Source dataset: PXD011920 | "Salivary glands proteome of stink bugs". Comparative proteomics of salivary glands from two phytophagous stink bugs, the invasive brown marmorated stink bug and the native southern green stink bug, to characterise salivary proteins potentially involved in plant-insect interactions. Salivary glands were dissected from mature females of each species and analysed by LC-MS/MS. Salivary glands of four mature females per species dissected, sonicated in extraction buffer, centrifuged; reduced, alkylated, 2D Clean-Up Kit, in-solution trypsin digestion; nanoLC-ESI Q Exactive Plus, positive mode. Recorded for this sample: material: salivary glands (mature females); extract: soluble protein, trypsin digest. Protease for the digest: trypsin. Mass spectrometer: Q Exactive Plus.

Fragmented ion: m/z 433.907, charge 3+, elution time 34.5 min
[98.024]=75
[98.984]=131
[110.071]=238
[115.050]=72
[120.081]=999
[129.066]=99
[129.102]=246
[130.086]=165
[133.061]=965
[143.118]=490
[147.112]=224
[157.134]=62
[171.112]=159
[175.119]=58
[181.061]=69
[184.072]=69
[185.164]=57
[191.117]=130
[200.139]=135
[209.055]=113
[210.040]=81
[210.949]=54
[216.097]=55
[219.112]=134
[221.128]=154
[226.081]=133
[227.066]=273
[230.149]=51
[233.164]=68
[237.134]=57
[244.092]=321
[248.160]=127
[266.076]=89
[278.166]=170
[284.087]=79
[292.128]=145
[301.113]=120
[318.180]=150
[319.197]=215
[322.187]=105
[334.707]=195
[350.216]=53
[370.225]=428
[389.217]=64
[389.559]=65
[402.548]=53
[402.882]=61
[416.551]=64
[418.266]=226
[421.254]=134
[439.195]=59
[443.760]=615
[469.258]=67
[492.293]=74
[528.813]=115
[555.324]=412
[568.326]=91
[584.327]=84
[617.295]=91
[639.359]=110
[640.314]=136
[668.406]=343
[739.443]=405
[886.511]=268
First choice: DQGLFALHVATK
Confidence in the match: very high
Matched intensity: 71%
Fragment annotation: immonium F (120.08), y8^2+ (443.76), GL-28 internal (143.12), y7^2+ (370.23), y5 (555.32), y7 (739.44), y6 (668.41), b2 (244.09), b2-17 (227.07), y8 (886.51), y1-18 (129.10), immonium H (110.07), y4 (418.27), y1 (147.11), y3 (319.20), y6^2+ (334.71), y5^2+ (278.17), y1-17 (130.09), GL internal (171.11), GLF internal (318.18), ALHV internal (421.25), FA internal (219.11), b2-18 (226.08), FA-28 internal (191.12), y2 (248.16), b3 (301.11), y10^2+ (528.81), ALH internal (322.19), y11-17^2+ (584.33), b3-17 (284.09), FALH internal (469.26), GLFA internal (389.22), HV internal (237.13), a2 (216.10), LHV internal (350.22), y2-18 (230.15)